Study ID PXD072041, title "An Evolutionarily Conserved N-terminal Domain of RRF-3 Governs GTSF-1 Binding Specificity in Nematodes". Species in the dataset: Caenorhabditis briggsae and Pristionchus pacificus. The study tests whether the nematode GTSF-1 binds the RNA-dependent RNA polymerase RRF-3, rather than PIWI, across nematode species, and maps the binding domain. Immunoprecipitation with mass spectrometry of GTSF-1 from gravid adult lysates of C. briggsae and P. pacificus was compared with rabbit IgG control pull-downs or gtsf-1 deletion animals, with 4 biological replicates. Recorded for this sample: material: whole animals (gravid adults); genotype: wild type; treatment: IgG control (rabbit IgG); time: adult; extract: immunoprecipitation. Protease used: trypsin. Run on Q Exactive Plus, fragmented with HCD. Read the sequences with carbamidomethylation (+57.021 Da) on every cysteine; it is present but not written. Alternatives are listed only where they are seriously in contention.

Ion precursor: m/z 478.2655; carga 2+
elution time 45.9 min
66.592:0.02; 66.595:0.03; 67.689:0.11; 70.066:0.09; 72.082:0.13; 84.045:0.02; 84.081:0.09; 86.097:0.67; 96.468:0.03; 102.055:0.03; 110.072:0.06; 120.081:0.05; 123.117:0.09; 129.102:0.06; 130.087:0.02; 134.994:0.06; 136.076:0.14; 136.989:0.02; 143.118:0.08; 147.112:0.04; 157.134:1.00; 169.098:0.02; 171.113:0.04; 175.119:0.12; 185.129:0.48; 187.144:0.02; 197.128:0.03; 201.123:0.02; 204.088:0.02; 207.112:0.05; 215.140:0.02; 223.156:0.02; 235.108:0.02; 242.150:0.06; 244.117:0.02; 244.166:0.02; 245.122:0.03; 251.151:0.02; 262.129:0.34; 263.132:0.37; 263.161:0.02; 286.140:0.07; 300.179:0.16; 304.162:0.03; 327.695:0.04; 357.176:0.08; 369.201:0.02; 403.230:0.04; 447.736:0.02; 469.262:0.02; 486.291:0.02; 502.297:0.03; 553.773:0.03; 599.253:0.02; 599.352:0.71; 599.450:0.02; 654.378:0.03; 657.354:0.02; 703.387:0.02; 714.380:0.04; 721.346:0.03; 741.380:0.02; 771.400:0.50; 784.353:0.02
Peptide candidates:
#1 ALGDPVVER [0.99]
Modified residues: none | Precursor mass error: +3.1 ppm | Matched intensity: 67% | Cleavages seen: 7 of 8 | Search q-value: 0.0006 | Source protein: Hsp-110 protein (WBGene00101644, A0A2A6CD08) | Stretches of unproven order: A1-L2
Annotated peaks:
70.07 immonium P
72.08 immonium V
84.05 immonium E-H2O
86.10 immonium L/I
102.06 immonium E
143.12 int LG-CO
157.13 a(2)
171.11 int LG
175.12 y(1)
185.13 b(2)
197.13 int PV
242.15 b(3)
286.14 int LGD
300.18 y(5)++
304.16 y(2)
357.18 b(4)
403.23 y(3)
469.26 precursor-H2O++
502.30 y(4)
599.35 y(5)
714.38 y(6)
771.40 y(7)